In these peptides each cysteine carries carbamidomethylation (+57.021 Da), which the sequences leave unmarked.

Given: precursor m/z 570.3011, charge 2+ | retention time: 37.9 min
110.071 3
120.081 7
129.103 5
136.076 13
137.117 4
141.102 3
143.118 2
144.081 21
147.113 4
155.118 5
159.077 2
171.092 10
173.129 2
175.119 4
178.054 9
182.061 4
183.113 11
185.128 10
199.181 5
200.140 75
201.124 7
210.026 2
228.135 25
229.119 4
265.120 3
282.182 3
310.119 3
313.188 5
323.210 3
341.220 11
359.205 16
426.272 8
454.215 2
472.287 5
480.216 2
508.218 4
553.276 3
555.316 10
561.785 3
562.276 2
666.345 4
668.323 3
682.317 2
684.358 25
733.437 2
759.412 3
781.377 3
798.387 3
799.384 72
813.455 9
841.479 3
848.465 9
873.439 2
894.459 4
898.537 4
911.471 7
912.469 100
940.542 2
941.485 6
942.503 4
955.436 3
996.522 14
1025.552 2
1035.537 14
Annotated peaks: [(185.128, "y1"), (313.188, "y2"), (426.272, "y3"), (555.316, "y4"), (684.358, "y5"), (799.384, "y6"), (912.469, "y7"), (1025.552, "y8"), (228.135, "b2"), (341.220, "b3"), (666.345, "y5-H2O"), (781.377, "y6-H2O"), (894.459, "y7-H2O"), (323.210, "b3-H2O"), (200.140, "a2"), (561.785, "parent-NH3++"), (201.124, "LD-CO internal"), (229.119, "LD internal")]
ID: NLLDEELQR[Label:13C(6)15N(4)], 99%
PTMs: a heavy SILAC label on R9 | Elemental formula: C41[13C]6H80N10[15N]4O18 | Theoretical neutral mass: 1138.5858 Da | Precursor error: +1.6 ppm | Share of listed intensity explained: 60% | Bonds covered: 8 of 8 | Order taken from the database: none

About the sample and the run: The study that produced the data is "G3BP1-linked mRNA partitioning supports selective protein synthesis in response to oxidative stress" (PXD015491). This sample is of Homo sapiens origin. Sample conditions: strain: PC-3; material: cells; extract: streptavidin pull-down of APEX-biotinylated proteins; silac mix: light empty-vector APEX control and heavy APEX-G3BP1. Proteolysis was carried out with trypsin. Run on Orbitrap Fusion Lumos, fragmented with HCD.